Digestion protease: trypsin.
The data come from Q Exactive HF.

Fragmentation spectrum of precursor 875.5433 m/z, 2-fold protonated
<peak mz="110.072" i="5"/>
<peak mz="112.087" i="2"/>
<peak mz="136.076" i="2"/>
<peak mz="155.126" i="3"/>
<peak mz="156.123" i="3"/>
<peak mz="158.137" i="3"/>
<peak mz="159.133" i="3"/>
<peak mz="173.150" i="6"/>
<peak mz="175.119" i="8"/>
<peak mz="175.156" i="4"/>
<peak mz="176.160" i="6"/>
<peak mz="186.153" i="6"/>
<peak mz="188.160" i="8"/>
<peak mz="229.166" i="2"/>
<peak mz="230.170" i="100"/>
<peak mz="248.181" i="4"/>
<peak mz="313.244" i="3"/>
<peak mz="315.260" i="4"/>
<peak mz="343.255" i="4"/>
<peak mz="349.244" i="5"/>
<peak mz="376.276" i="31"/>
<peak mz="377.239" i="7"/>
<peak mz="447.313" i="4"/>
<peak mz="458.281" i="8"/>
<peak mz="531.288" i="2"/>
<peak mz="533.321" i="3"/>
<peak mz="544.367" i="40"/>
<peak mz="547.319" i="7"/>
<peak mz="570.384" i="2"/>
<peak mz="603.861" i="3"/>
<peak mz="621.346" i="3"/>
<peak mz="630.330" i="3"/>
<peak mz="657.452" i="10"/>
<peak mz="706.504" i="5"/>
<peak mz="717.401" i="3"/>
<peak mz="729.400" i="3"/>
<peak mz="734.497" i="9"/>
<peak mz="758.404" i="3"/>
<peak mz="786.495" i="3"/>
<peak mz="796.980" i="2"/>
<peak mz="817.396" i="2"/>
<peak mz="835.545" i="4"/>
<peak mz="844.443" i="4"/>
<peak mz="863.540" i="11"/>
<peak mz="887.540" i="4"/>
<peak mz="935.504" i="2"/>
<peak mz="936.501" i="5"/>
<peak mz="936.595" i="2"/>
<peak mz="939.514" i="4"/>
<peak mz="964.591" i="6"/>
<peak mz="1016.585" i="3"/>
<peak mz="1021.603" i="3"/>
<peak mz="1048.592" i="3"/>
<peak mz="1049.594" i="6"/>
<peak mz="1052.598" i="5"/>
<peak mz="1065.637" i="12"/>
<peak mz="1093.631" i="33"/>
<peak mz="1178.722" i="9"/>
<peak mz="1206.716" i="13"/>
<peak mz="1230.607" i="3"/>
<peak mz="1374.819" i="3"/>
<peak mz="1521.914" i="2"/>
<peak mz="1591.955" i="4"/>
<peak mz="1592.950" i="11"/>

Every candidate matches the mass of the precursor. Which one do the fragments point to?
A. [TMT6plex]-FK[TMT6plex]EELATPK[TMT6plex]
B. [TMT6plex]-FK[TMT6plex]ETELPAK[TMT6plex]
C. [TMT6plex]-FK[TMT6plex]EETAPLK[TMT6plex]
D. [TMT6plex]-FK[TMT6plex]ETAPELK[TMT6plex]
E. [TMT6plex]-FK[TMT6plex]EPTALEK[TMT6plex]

B
Matched b and y ions stand at 7 for A, 15 for B, 10 for C, 9 for D and 7 for E.

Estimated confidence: almost certain
Identified fragments:
| m/z | ion |
|---|---|
| 230.170 | whole tag |
| 349.244 | a1 |
| 376.276 | y1 |
| 377.239 | b1 |
| 447.313 | y2 |
| 544.367 | y3 |
| 547.319 | b5++ |
| 603.861 | b6++ |
| 657.452 | y4 |
| 706.504 | a2 |
| 717.401 | internal K[TMT6plex]ETE |
| 734.497 | b2 |
| 786.495 | y5 |
| 835.545 | a3 |
| 863.540 | b3 |
| 887.540 | y6 |
| 936.595 | a4 |
| 964.591 | b4 |
| 1016.585 | y7 |
| 1065.637 | a5 |
| 1093.631 | b5 |
| 1178.722 | a6 |
| 1206.716 | b6 |